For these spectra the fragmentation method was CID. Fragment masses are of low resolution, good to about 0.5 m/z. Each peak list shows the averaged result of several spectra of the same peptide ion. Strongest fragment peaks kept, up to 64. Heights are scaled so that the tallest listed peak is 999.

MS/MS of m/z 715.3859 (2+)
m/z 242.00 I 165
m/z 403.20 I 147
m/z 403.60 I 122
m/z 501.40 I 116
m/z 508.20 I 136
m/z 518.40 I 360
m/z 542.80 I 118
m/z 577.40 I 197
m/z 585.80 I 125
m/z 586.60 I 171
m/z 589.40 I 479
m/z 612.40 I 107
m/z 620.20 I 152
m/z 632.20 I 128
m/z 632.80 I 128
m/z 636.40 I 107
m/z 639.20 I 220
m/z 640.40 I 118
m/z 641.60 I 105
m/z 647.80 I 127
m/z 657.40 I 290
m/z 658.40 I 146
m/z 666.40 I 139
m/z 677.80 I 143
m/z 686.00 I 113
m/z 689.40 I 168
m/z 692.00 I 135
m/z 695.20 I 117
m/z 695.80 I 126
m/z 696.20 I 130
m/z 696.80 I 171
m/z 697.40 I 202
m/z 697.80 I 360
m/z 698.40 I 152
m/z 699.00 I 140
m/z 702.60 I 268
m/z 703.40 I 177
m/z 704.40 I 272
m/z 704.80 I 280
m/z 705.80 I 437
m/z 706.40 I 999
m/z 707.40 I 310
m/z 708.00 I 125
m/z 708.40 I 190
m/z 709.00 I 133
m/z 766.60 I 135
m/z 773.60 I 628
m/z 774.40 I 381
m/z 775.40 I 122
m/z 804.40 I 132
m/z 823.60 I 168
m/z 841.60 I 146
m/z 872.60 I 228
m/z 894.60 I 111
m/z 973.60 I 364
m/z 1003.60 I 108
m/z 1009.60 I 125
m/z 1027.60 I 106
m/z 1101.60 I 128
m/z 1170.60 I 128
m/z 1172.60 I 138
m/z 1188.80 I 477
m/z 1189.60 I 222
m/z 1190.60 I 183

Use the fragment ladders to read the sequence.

Precursor m/z = 715.3859, charge = 2+, neutral mass = 1428.757 Da.

y ladder, read from the C-terminal end, beginning with water plus a proton (19.018):
y 403.20: +384.18 = residues not identified by this step
y 518.40: +115.20 = D
y 589.40: +71.00 = A
y 702.60: +113.20 = L/I
y 773.60: +71.00 = A
y 872.60: +99.00 = V
y 973.60: +101.00 = T
y 1101.60: +128.00 = K/Q
y 1188.80: +87.20 = S
How far from the last y ion to MH+? 240.96 = a gap consistent with K/Q + L/I

b ions in order from the N-terminus, measured from a proton (1.007):
b 657.40: +656.39 = residues not identified by this step
b 841.60: +184.20 = a gap consistent with A + L/I, or P + S
b 1027.60: +186.00 = a gap consistent with W, or A + D, or E + G, or S + V
End of the b ladder to MH+ - H2O: 384.15 = residues not identified by this step

Sequence with mass gaps: {240.96}S(K/Q)TVALAD{384.18}. Any L could be I.

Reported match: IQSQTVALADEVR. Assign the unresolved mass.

- IQ: calculated 241.143, observed 240.96
- EVR: calculated 384.212, observed 384.18
Calculated mass 1428.757 Da; observed 1428.757 Da.

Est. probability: 99%
Ions assigned: 403.20 [y3], 501.40 [y4-NH3], 518.40 [y4], 589.40 [y5], 657.40 [b6], 658.40 [b6 13C], 702.60 [y6], 706.40 [p-H2O^2], 773.60 [y7], 774.40 [y7 13C], 823.60 [b8-H2O], 841.60 [b8], 872.60 [y8], 894.60 [b9-H2O], 973.60 [y9], 1009.60 [b10-H2O], 1027.60 [b10], 1101.60 [y10], 1188.80 [y11]